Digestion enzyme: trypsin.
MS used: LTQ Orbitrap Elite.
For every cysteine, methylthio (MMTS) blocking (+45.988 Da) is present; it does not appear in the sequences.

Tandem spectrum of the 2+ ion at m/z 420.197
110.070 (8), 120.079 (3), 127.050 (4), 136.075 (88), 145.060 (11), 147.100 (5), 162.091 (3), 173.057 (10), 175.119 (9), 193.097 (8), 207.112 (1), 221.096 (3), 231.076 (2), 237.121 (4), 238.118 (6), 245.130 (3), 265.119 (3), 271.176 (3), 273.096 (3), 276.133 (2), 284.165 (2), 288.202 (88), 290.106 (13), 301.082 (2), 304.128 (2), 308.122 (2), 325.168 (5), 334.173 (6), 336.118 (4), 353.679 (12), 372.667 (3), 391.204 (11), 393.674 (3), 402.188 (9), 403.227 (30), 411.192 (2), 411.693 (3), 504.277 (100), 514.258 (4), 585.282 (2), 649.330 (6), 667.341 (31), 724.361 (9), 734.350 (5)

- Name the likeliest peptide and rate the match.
  1. DGYTDIR	85%
2. DGYTDLR	15%

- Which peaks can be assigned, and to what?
  immonium Y at 136.075, a2 at 145.060, b2 at 173.057, y1 at 175.119, int(YT-CO) at 237.121, int(YT) at 265.119, y2-NH3 at 271.176, y2 at 288.202, a3 at 308.122, y5-H2O(2+) at 325.168, y5(2+) at 334.173, b3 at 336.118, y6-H2O(2+) at 353.679, y3 at 403.227, prec-H2O(2+) at 411.192, y4 at 504.277, y5-H2O at 649.330, y5 at 667.341, y6 at 724.361

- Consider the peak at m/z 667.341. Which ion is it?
  The m/z 667.341 peak is y5, meaning the last 5 residues (YTDIR), charge 1+.